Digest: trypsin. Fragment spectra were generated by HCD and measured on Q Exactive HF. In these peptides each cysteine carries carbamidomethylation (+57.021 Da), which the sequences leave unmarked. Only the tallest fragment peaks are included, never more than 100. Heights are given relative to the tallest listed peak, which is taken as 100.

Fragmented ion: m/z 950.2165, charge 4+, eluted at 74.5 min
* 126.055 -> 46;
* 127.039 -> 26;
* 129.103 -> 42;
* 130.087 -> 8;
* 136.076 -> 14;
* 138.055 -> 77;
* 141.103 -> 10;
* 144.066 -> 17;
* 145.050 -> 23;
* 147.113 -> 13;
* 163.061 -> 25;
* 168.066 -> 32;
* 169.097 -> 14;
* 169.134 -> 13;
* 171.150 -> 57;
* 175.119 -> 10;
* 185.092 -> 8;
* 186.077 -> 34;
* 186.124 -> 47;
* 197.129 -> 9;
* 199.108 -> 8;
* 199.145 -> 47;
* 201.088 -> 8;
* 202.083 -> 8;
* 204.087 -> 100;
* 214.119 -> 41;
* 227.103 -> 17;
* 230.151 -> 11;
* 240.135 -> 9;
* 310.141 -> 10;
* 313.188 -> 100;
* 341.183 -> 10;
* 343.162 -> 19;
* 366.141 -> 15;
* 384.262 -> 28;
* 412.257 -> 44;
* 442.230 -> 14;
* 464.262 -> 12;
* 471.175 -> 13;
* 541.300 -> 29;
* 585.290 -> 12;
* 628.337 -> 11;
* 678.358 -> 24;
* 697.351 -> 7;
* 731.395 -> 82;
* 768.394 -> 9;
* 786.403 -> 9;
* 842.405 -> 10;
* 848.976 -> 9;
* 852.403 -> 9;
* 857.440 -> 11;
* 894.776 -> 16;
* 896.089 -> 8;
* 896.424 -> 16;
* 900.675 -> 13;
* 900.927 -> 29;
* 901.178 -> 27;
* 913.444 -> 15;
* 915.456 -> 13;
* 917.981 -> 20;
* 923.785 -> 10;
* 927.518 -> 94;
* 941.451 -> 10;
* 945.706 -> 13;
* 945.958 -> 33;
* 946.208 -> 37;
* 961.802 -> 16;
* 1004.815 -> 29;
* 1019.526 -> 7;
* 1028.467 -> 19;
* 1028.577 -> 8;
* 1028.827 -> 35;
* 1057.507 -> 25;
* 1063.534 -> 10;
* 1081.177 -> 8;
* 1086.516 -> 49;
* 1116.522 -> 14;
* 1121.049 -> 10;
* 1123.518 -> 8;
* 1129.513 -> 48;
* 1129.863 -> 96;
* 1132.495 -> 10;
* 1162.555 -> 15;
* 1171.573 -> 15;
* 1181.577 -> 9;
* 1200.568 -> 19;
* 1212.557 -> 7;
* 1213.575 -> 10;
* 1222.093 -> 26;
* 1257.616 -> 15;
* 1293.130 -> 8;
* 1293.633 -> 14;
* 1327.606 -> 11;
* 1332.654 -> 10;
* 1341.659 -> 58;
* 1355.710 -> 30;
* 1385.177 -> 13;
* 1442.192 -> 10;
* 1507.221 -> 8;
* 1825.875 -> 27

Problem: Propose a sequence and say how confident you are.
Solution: VVNVESSAENSPAATTDATKPDEEPETTPVPEETKK
How sure: 0.99
Could also be: none

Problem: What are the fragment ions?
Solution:
129.103  y1-H2O
130.087  y1-NH3
141.103  internal-PA-CO
147.113  y1
169.097  internal-PA
169.134  internal-PV-CO
171.150  a2
185.092  internal-SP
186.124  internal-VN-CO
197.129  internal-PV
199.108  internal-TP
199.145  b2
201.088  internal-AE
202.083  internal-NS
214.119  internal-VN
227.103  internal-EP
230.151  internal-TK
240.135  internal-PAA
313.188  b3
341.183  internal-KPD
343.162  internal-NVE
384.262  a4
412.257  b4
442.230  internal-VNVE
464.262  y8²⁺
471.175  internal-PDEE
541.300  b5
585.290  internal-PEETK
628.337  b6
678.358  y12²⁺
697.351  b7-H2O
731.395  y6
768.394  b8-H2O
786.403  b8
894.776  y25³⁺
900.675  y34⁴⁺
900.927  y34⁴⁺ isotope
901.178  y34⁴⁺ 2nd isotope
913.444  y16²⁺
923.785  y26³⁺
927.518  y8
945.706  precursor-H2O⁴⁺
945.958  precursor-NH3⁴⁺
946.208  precursor-NH3⁴⁺ isotope
961.802  y27³⁺
1004.815  y28³⁺
1028.577  y9
1057.507  y30³⁺
1063.534  y19²⁺
1086.516  y31³⁺
1116.522  b11
1121.049  y20²⁺
1162.555  y33³⁺
1171.573  y21²⁺
1200.568  y34³⁺
1213.575  b12
1222.093  y22²⁺
1257.616  y23²⁺
1293.130  y24²⁺
1293.633  y24²⁺ isotope
1332.654  y25-H2O²⁺
1341.659  y25²⁺
1355.710  y12
1385.177  y26²⁺
1442.192  y27²⁺
1825.875  y16